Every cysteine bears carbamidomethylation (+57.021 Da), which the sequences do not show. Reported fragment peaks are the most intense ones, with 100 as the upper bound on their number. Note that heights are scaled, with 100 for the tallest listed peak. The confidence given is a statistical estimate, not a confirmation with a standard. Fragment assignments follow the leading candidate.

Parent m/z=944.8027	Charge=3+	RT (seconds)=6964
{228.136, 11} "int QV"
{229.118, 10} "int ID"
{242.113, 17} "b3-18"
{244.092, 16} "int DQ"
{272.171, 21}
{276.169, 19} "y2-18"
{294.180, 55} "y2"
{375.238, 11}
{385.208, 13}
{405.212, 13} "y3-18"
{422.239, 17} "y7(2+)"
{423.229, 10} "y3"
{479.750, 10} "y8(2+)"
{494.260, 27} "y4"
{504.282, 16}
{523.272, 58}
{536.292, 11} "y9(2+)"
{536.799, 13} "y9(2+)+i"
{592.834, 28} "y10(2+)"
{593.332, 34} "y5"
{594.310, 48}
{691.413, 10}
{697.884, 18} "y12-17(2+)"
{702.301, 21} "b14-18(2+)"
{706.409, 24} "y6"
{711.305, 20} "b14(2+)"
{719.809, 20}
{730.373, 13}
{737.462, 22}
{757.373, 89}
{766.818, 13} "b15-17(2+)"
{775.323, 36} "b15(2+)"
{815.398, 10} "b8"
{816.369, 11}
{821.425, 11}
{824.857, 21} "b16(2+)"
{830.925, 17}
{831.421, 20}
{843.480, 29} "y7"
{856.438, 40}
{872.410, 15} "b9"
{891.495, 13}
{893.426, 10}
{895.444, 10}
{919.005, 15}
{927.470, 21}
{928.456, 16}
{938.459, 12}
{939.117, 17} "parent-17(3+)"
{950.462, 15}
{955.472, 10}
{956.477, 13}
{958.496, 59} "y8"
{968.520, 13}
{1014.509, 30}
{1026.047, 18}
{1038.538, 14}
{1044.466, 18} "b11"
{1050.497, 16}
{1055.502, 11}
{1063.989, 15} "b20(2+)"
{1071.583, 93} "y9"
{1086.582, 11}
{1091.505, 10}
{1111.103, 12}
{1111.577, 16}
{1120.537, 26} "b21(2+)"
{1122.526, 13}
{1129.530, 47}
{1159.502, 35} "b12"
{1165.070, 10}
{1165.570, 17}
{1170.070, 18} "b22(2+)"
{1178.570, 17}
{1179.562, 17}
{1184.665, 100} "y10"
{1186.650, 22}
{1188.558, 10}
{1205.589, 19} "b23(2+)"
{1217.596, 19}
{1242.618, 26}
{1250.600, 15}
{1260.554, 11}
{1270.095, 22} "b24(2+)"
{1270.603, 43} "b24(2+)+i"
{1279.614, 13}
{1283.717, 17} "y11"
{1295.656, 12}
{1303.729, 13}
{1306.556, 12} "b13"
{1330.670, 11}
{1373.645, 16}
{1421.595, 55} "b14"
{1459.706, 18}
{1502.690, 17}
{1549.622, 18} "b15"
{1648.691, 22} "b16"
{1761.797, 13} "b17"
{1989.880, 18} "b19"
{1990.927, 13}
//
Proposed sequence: STAGDNRLGGDDFDQVIIDHLVAEFK
Estimated confidence: 99%
Modified residues: none | Theoretical neutral mass: 2831.3726 Da | Precursor mass error: +4.8 ppm | Source protein: Chaperone protein DnaK (dnaK, A0ABN3ZBE7) | Location: 190-215 | Taxon: Bacillus atrophaeus | Precursor neutral mass: 2831.386 Da | Stretches of unproven order: S1-L8, G10-D11, F25-K26

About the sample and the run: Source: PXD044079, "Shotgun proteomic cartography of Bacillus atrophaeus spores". Taxonomy: Bacillus atrophaeus ATCC 9372. Sample conditions: strain: ATCC 9372; material: spores; extract: SDS-PAGE single band, trypsin digest. Peptides were generated by digestion with trypsin. Measurements were performed with Q Exactive HF as the instrument.